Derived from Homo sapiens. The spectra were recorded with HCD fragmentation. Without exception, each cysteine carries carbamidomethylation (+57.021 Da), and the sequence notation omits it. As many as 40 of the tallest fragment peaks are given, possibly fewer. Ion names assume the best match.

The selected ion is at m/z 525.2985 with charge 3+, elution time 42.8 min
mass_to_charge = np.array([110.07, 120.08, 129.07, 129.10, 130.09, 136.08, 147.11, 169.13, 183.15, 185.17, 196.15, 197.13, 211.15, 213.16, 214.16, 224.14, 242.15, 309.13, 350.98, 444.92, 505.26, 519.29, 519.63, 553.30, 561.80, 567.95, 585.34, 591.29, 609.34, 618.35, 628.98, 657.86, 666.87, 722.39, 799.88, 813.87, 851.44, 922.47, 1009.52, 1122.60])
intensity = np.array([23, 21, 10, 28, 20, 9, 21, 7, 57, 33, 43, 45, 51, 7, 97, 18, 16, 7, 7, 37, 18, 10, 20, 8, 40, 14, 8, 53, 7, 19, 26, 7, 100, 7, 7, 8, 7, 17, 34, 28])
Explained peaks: imm. H (110.07), y1-H2O (129.10), y1-NH3 (130.09), y1 (147.11), int. IP-CO (183.15), int. IP (211.15), a2 (214.16), b2-H2O (224.14), b2 (242.15), y12+++ (444.92), y9++ (505.26), parent-H2O+++ (519.29), parent-NH3+++ (519.63), y10++ (561.80), y5 (585.34), y11-H2O++ (609.34), y11++ (618.35), y12-H2O++ (657.86), y12++ (666.87), y7 (851.44), y8 (922.47), y9 (1009.52), y10 (1122.60)
Candidates:
  QIPIISAEHLTSHK (secure)
PTMs: none | Monoisotopic mass: 1572.8624 Da | Cleavages seen: 8 of 13 | Observed mass: 1572.874 Da | Order not shown by the fragments: Q1-I2, E8-H9, L10-H13